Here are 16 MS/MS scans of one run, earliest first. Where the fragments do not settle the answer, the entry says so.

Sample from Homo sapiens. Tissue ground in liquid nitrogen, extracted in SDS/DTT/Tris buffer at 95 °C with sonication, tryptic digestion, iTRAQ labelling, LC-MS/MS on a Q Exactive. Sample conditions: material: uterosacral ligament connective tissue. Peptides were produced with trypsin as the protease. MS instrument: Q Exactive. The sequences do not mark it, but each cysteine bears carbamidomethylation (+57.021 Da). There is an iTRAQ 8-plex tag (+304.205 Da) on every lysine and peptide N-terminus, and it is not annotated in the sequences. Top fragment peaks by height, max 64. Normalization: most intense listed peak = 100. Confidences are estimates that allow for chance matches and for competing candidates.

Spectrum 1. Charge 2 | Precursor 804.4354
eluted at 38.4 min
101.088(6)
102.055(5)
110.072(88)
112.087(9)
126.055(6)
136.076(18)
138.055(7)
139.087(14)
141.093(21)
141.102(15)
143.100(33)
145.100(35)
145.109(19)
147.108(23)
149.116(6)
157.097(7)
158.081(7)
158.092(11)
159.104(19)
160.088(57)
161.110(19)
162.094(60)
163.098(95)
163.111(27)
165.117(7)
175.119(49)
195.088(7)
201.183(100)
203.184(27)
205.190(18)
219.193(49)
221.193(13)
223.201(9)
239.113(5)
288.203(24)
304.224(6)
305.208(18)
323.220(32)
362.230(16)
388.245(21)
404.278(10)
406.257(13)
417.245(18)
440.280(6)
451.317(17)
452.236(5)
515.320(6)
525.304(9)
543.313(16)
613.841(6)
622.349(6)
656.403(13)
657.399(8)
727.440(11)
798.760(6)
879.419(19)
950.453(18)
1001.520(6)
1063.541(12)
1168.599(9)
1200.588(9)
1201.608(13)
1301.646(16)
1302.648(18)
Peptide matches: {"THLAPYSDELR picked at isotope +2": 0.99}
Ion assignments:
175.12  y1 +R
288.20  y2 +L
417.25  y3 +E
879.42  y7
950.45  y8 +A
1063.54  y9 +L
1200.59  y10 +H
406.26  b1 +T
543.31  b2 +H
656.40  b3 +L
727.44  b4 +A
158.09  y1-17
525.30  b2-18
515.32  a2
102.06  Imm-E
110.07  Imm-H
112.09  Imm-R-17
136.08  Imm-Y

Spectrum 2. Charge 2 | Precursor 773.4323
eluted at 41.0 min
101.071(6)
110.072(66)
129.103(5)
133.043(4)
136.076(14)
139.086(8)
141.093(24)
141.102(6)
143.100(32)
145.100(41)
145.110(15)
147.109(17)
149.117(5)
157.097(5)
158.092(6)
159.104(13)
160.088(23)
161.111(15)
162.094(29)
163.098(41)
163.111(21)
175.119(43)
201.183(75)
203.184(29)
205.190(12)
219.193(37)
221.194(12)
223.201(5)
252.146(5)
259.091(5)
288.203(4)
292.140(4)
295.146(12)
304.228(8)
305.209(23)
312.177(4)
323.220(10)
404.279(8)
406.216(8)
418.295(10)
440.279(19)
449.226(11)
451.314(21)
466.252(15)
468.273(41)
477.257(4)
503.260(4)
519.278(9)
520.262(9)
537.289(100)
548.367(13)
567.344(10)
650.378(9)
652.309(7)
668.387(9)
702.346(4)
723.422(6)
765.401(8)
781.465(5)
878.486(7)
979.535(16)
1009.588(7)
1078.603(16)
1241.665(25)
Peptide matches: {"YVTIIDAPGHR": 0.99}
Ion assignments:
175.12  y1 +R
312.18  y2 +H
466.25  y4 +PG
537.29  y5 +A
652.31  y6 +D
765.40  y7 +I
878.49  y8 +I
979.54  y9 +T
1078.60  y10 +V
468.27  b1 +Y
567.34  b2 +V
668.39  b3 +T
1009.59  b6 +IID
158.09  y1-17
449.23  y4-17
520.26  y5-17
650.38  b3-18
440.28  a1
292.14  int PGH
110.07  Imm-H
136.08  Imm-Y

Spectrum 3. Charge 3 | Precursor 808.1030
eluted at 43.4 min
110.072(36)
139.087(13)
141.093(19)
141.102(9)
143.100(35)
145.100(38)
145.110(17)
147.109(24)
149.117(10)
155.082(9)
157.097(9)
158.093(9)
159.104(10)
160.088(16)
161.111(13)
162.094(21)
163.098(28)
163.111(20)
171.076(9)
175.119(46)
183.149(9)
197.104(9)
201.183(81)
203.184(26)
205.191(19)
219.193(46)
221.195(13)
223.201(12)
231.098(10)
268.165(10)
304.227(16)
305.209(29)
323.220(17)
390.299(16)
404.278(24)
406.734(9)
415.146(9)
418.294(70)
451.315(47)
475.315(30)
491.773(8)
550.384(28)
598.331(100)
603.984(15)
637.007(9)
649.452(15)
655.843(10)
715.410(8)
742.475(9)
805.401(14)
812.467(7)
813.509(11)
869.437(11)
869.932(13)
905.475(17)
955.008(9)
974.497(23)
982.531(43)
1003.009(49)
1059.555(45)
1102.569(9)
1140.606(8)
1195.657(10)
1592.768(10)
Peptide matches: {"LGPLGAP[Oxidation]GEDGRP[Oxidation]GPP[Oxidation]GSIGIR": 0.70, "anything else": 0.30}
Ion assignments:
175.12  y1 +R
715.41  y7
812.47  y8 +P
406.73  y8^2
982.53  y10 +P[Oxidation]G
491.77  y10^2
1195.66  y12 +GR
598.33  y12^2
655.84  y13^2 +D
805.40  y16^2 +P[Oxidation]GE
869.44  y18^2 +GA
974.50  y20^2 +PL
1003.01  y21^2 +G
418.29  b1 +L
475.32  b2 +G
742.48  b5 +PLG
813.51  b6 +A
158.09  y1-17
1592.77  y16-17
390.30  a1
268.17  int GPL
415.15  int P[Oxidation]GED
869.93  y18^2 iso1

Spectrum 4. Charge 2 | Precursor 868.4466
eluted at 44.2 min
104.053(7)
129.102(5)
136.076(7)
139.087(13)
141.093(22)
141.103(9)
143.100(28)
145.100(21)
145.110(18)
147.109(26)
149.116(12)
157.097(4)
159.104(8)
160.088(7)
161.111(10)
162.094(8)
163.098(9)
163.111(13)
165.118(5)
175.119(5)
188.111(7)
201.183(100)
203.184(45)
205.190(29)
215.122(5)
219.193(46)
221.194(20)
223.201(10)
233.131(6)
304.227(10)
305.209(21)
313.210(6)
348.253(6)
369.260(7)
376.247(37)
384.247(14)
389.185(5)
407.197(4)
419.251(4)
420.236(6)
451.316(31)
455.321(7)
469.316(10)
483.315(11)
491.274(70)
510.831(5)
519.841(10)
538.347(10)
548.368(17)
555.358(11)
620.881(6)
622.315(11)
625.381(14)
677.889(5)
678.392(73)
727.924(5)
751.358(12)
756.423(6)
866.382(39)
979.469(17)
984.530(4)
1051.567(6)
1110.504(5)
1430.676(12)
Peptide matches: {"ADMEDLMSSK picked at isotope +1": 0.99}
Ion assignments:
451.32  y1 +K
538.35  y2 +S
625.38  y3 +S
756.42  y4 +M
984.53  y6 +DL
376.25  b1 +A
491.27  b2 +D
622.32  b3 +M
751.36  b4 +E
866.38  b5 +D
979.47  b6 +L
1110.50  b7 +M
348.25  a1
104.05  Imm-M
305.21  tag ion

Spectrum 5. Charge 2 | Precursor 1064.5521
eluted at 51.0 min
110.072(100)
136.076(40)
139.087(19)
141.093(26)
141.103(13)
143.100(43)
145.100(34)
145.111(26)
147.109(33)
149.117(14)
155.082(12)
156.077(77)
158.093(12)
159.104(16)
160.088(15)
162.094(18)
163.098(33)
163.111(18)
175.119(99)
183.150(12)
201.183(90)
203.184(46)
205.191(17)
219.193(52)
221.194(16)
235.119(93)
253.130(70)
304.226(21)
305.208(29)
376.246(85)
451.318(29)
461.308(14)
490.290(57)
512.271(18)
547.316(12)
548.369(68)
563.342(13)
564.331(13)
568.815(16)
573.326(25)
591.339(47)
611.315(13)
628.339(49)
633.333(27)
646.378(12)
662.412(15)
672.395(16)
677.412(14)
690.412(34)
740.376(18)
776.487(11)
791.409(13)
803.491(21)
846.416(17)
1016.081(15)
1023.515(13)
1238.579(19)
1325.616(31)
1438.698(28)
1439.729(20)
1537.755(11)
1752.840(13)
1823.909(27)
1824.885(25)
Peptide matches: {"ANTVLSGGTTMYPGIADR": 0.99}
Ion assignments:
175.12  y1 +R
628.34  y6
791.41  y7 +Y
1238.58  y12
1325.62  y13 +S
1438.70  y14 +L
1537.76  y15 +V
1752.84  y17 +NT
376.25  b1 +A
490.29  b2 +N
591.34  b3 +T
690.41  b4 +V
803.49  b5 +L
158.09  y1-17
611.32  y6-17
573.33  b3-18
672.40  b4-18
563.34  a3
662.41  a4
136.08  Imm-Y

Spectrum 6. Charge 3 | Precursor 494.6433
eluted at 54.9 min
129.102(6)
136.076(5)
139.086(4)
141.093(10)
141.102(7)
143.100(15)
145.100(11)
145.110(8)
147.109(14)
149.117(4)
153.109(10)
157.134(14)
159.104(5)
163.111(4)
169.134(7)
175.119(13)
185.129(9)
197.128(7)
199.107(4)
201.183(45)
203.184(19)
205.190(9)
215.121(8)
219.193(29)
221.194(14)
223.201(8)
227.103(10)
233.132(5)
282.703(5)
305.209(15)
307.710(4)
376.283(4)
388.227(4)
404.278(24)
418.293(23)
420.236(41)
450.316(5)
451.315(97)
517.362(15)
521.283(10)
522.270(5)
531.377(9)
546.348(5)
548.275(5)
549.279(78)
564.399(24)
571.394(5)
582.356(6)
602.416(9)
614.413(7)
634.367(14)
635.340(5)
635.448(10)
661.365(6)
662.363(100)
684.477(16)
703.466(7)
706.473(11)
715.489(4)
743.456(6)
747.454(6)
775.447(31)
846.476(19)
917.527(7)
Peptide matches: {"DELLAAIK picked at isotope +1": 0.99}
Ion assignments:
451.32  y1 +K
564.40  y2 +I
282.70  y2^2
706.47  y4 +AA
420.24  b1 +D
549.28  b2 +E
662.36  b3 +L
775.45  b4 +L
846.48  b5 +A
917.53  b6 +A
521.28  a2
634.37  a3
747.45  a4
157.13  int LA-28
185.13  int LA
305.21  tag ion

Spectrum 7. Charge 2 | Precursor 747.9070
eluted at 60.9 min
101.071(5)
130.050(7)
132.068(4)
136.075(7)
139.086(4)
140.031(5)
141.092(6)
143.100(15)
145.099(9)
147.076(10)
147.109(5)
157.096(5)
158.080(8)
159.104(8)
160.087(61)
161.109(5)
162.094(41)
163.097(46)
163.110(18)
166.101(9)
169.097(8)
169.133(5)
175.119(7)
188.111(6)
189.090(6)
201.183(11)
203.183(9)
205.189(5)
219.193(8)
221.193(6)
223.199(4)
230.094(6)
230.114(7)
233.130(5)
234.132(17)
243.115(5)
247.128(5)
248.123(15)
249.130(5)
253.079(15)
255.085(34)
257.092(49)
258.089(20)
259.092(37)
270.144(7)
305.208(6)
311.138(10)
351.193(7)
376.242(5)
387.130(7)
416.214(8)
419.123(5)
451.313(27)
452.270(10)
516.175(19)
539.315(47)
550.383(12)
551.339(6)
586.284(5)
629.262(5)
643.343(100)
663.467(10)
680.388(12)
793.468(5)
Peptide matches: {"FVELGTQPATQ": 0.60, "anything else": 0.40}
Ion assignments:
147.08  y1 +Q
248.12  y2 +T
416.21  y4 +PA
452.27  b1 +F
551.34  b2 +V
680.39  b3 +E
793.47  b4 +L
130.05  y1-17
230.11  y2-18
101.07  Imm-Q

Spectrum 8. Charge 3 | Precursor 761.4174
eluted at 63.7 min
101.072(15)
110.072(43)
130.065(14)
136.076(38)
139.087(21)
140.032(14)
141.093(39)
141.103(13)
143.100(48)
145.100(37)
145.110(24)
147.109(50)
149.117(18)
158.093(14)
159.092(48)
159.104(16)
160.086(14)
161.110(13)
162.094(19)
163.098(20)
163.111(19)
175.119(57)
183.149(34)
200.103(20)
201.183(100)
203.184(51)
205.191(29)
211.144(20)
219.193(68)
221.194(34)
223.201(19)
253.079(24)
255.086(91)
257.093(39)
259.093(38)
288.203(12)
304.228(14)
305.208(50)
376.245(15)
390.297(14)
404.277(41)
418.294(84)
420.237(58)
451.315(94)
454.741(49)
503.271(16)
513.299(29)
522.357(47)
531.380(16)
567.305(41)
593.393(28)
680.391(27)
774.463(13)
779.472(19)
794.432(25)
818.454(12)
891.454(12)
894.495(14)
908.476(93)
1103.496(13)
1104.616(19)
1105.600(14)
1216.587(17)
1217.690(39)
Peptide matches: {"N[Deamidated]FINNPLAQADWAAK": 0.99}
Ion assignments:
451.32  y1 +K
522.36  y2 +A
593.39  y3 +A
779.47  y4 +W
894.50  y5 +D
420.24  b1 +N[Deamidated]
567.31  b2 +F
680.39  b3 +I
794.43  b4 +N
908.48  b5 +N
891.45  b5-17
101.07  Imm-Q
159.09  Imm-W

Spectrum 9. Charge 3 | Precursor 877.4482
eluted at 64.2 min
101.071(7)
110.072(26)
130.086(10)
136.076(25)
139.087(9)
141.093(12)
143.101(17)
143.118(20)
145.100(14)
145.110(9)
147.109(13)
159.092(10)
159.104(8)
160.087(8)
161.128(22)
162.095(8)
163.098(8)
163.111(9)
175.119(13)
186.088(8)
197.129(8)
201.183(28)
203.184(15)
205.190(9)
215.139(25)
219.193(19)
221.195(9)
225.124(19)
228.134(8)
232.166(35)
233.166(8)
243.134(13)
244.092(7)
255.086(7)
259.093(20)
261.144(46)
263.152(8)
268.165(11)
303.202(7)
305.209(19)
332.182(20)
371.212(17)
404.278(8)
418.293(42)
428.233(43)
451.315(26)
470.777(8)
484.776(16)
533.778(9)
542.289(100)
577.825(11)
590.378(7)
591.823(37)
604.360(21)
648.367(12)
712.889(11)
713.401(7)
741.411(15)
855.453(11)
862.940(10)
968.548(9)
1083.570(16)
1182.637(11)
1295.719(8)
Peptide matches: unknown

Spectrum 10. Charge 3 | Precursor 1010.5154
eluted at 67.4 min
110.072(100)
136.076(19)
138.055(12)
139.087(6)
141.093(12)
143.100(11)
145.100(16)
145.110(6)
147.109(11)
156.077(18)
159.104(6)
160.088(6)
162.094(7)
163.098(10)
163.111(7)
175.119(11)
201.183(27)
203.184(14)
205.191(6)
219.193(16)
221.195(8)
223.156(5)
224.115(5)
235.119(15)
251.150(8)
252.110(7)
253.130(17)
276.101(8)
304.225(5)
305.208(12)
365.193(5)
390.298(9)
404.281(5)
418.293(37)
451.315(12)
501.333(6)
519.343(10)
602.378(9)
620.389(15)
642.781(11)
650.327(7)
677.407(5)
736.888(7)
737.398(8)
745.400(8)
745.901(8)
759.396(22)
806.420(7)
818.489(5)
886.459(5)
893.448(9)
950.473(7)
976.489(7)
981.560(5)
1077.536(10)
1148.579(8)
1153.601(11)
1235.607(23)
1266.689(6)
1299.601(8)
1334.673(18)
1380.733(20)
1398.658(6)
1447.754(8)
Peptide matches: {"LTTPTYGDLNHLVSATM[Oxidation]SGVTTCLR picked at isotope +1": 0.99}
Ion assignments:
175.12  y1 +R
650.33  y5
806.42  y7 +GV
893.45  y8 +S
1299.60  y12
1398.66  y13 +V
418.29  b1 +L
519.34  b2 +T
620.39  b3 +T
818.49  b5 +PT
981.56  b6 +Y
1153.60  b8 +GD
1266.69  b9 +L
1380.73  b10 +N
759.40  b11^2 +H
976.49  y9-64
1077.54  y10-64
1235.61  y12-64
1334.67  y13-64
1447.75  y14-64
501.33  b2-18
602.38  b3-18
390.30  a1
223.16  int HL-28
224.12  int NH-28
251.15  int HL
252.11  int NH
365.19  int LNH
110.07  Imm-H
136.08  Imm-Y

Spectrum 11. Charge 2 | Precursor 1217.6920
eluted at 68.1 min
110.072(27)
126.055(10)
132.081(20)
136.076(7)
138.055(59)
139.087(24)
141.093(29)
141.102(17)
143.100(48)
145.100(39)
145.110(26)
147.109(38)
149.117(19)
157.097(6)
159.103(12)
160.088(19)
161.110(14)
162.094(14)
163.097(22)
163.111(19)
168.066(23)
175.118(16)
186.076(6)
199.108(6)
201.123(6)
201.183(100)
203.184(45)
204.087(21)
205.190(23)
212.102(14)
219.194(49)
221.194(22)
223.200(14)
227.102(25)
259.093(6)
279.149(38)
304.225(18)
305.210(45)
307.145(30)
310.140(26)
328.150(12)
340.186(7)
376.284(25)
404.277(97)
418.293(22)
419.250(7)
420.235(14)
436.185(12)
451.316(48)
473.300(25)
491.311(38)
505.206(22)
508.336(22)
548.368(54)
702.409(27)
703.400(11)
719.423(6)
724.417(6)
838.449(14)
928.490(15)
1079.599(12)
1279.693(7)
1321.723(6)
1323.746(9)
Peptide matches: {"VSPNPELLSLLQNSEGK picked at isotope +1": 0.99}
Ion assignments:
451.32  y1 +K
508.34  y2 +G
724.42  y4 +SE
838.45  y5 +N
1079.60  y7 +LQ
1279.69  y9 +SL
404.28  b1 +V
491.31  b2 +S
702.41  b4 +PN
928.49  b6 +PE
473.30  b2-18
376.28  a1
340.19  int PEL
305.21  tag ion

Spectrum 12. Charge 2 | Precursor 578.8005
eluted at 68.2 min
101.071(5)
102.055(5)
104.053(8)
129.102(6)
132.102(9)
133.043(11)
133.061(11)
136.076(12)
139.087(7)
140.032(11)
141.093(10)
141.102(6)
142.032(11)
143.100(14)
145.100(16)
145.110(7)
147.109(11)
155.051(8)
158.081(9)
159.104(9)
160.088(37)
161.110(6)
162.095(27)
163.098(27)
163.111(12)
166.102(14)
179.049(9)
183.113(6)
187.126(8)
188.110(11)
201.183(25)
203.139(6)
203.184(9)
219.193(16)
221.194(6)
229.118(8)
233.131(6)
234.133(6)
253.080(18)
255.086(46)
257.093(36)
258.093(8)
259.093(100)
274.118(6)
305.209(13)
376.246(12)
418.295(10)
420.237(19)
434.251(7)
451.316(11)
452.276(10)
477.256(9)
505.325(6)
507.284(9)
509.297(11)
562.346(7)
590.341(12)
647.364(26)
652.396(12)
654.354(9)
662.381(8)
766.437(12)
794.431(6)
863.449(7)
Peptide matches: {"DGLGFCAL": 0.85, "anything else": 0.15}
Ion assignments:
132.10  y1 +L
203.14  y2 +A
420.24  b1 +D
477.26  b2 +G
590.34  b3 +L
647.36  b4 +G
794.43  b5 +F
562.35  a3
766.44  a5
133.04  Imm-C(cam)
305.21  tag ion

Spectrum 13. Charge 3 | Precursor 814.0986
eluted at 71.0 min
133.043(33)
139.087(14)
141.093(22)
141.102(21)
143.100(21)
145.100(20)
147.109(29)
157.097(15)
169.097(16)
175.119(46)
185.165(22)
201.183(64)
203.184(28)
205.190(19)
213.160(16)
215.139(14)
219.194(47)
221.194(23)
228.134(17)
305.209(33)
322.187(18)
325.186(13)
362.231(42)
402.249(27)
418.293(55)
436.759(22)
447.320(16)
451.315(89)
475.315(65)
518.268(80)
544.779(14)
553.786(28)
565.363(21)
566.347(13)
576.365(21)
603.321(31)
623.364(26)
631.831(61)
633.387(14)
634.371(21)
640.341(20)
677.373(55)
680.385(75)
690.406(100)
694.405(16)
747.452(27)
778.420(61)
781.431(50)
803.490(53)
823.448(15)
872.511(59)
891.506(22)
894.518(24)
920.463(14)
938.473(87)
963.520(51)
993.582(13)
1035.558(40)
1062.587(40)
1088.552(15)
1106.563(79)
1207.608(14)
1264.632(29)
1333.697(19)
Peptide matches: {"GITNLCVIGGDGSLTGANIFR picked at isotope +1": 0.75, "GITNLCVIGGDGSLTGANLFR picked at isotope +1": 0.25}
Ion assignments for the first candidate:
175.12  y1 +R
322.19  y2 +F
677.37  y6
778.42  y7 +T
891.51  y8 +L
1035.56  y10 +GS
1207.61  y12 +GD
1264.63  y13 +G
362.23  b1 +G
475.32  b2 +I
576.37  b3 +T
690.41  b4 +N
803.49  b5 +L
963.52  b6 +C
1062.59  b7 +V
603.32  y5-17
447.32  a2
228.13  int IGG
133.04  Imm-C(cam)

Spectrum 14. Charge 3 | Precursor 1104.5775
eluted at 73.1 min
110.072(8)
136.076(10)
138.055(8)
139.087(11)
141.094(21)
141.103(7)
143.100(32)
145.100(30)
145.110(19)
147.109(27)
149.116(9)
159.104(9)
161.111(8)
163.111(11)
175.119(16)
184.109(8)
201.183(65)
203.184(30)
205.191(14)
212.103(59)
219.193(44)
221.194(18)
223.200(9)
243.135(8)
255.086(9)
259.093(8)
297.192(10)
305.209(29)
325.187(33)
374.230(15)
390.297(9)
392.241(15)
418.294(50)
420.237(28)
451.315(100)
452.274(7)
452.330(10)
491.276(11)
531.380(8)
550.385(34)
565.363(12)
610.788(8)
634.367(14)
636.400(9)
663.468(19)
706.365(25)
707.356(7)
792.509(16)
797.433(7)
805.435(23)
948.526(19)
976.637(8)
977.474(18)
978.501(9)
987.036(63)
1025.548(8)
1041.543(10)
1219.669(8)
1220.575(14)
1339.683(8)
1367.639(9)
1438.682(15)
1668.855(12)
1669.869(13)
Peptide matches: {"DATNVGDEGGFAPNILENSEALELVK picked at isotope +1": 0.85, "DATNVGDEGGFAPN[Deamidated]ILENSEALELVK": 0.05, "DATNVGDEGGFAPNILEN[Deamidated]SEALELVK": 0.05}
Ion assignments for the first candidate:
451.32  y1 +K
550.39  y2 +V
663.47  y3 +L
792.51  y4 +E
976.64  y6 +AL
420.24  b1 +D
491.28  b2 +A
706.37  b4 +TN
805.44  b5 +V
977.47  b7 +GD
1220.58  b10 +EGG
1367.64  b11 +F
1438.68  b12 +A
392.24  a1
325.19  int PNI

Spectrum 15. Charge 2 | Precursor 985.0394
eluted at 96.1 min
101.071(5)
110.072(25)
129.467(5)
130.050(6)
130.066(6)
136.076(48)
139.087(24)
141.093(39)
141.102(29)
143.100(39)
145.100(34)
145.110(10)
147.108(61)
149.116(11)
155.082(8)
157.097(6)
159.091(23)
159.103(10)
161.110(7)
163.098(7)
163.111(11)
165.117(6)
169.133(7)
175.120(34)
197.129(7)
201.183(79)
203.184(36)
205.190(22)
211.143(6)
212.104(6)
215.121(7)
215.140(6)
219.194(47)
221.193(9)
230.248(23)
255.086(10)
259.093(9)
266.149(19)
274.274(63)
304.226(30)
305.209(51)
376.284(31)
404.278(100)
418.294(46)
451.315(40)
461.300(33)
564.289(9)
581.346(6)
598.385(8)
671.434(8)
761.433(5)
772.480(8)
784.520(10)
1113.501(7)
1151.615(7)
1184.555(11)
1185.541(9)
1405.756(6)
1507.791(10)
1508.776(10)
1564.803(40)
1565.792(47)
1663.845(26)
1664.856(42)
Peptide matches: {"VGPLLACLFENQFR picked at isotope +1": 0.99}
Ion assignments:
175.12  y1 +R
564.29  y4 +NQF
1113.50  y8
1184.56  y9 +A
1507.79  y12 +PLL
1564.80  y13 +G
404.28  b1 +V
461.30  b2 +G
671.43  b4 +PL
784.52  b5 +L
376.28  a1
101.07  Imm-Q

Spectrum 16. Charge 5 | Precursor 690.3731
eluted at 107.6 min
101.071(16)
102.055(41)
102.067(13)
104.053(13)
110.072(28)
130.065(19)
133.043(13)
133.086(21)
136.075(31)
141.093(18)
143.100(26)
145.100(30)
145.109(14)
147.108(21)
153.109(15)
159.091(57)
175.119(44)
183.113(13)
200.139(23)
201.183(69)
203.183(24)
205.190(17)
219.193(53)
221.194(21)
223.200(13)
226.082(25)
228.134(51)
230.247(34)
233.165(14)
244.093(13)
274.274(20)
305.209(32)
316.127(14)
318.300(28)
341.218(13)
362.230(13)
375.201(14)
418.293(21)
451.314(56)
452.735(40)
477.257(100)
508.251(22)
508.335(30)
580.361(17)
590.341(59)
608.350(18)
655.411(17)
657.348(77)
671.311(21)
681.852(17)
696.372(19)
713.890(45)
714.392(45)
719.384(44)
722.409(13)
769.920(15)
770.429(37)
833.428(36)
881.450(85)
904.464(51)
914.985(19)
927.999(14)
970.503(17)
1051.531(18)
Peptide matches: {"GDLENAFLNLVQCIQNKPLYFADR picked at isotope +1": 0.98}
Ion assignments:
175.12  y1 +R
508.25  y4 +FAD
671.31  y5 +Y
881.45  y7 +PL
714.39  y9^2 +NK
914.99  y12^2 +CIQ
362.23  b1 +G
477.26  b2 +D
590.34  b3 +L
719.38  b4 +E
833.43  b5 +N
904.46  b6 +A
1051.53  b7 +F
769.92  y10-17^2
970.50  y13-17^2
341.22  int LNL
375.20  int FLN
101.07  Imm-Q
102.06  Imm-E
133.04  Imm-C(cam)
136.08  Imm-Y
305.21  tag ion